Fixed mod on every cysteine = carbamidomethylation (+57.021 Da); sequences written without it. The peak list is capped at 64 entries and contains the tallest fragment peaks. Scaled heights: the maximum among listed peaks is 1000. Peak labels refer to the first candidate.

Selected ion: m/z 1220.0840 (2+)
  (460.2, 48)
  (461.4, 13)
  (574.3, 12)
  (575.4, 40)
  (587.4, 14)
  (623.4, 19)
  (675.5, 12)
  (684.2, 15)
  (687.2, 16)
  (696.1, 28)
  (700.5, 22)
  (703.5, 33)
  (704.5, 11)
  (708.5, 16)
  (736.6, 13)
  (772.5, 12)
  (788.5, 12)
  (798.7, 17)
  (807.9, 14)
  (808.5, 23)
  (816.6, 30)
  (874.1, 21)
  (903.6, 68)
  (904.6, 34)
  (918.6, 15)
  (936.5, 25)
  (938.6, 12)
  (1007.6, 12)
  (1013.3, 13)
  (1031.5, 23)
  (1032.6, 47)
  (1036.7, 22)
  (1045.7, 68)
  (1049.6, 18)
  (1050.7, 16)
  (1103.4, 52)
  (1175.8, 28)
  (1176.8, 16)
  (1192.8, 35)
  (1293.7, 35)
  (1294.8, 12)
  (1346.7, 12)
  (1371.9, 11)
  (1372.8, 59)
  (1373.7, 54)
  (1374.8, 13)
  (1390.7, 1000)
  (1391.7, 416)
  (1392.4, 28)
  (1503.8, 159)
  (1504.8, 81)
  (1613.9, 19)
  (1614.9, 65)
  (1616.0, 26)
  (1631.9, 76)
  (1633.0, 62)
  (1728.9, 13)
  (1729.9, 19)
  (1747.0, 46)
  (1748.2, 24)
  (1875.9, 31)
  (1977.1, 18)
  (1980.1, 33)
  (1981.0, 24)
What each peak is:
ion	m/z
y4+	460.2
y5+ +D	575.4
y6+ +K	703.5
y7+ +L	816.6
y8+ +S	903.6
y10+ +CE	1192.8
y11+ +T	1293.7
y12+ +P	1390.7
y12++	696.1
y13+ +L	1503.8
y14+ +Q	1631.9
y15+ +D	1747.0
y15++	874.1
y16+ +E	1875.9
y18++ +LT	1045.7
y19++ +D	1103.4
b7+	808.5
b8+ +Q	936.5
b17+	1980.1
y12-H2O+	1372.8
y14-NH3+	1614.9
y18-H2O++	1036.7
b9-H2O+	1031.5
y4+ isotope	461.4
y6+ isotope	704.5
y8+ isotope	904.6
y11+ isotope	1294.8
y12+ isotope	1391.7
y13+ isotope	1504.8
y14-NH3+ isotope	1616.0
y14+ isotope	1633.0
y15+ isotope	1748.2
b17+ isotope	1981.0
Candidate: YADLTEDQLPTCESLKDTIAR, probability 0.99
Chemical formula: C103H167N27O39S
Calculated mass: 2438.1635 Da
Precursor mass error: -4.1 ppm
Cleavages seen: 14 of 20
Source protein: Phosphoglycerate mutase 1 (PGAM1, Q5ZLN1)
Location: 142-162
Residues the ladder does not order: Y1-A2, L4-T5, C12-E13, T18-R21

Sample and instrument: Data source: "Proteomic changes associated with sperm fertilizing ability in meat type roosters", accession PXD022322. The sample originates from Gallus gallus. The peptides result from digestion with trypsin. Instrument for these spectra: LTQ Orbitrap Velos. Low-resolution MS/MS; allow 0.5 m/z on fragment masses.